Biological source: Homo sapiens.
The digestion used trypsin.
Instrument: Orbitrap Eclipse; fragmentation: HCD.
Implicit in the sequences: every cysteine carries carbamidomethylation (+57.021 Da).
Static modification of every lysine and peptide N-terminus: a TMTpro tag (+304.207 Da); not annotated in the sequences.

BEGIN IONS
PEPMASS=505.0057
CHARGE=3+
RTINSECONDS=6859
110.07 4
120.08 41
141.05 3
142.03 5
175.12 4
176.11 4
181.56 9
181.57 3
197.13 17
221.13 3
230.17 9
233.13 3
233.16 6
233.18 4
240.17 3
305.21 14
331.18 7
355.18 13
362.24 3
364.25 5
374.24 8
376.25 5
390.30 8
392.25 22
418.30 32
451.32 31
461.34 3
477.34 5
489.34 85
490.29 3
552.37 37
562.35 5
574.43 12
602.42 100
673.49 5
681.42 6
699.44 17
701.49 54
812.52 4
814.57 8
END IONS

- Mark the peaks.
  602.42: b3 | 489.34: b2 | 701.49: b4 | 120.08: Imm-F | 552.37: y2 | 418.30: b1 | 451.32: y1 | 699.44: y3 | 305.21: tag ion | 574.43: a3 | 390.30: a1 | 814.57: b5 | 681.42: y3-H2O | 673.49: a4 | 812.52: y4 | 461.34: a2

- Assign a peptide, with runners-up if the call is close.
  LAIVLFTK
Chance of being right: 99%

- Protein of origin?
  Retinol dehydrogenase 13 (RDH13, Q8NBN7), residues 205 to 212.

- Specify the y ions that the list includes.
  y1, y2, y3 and y4.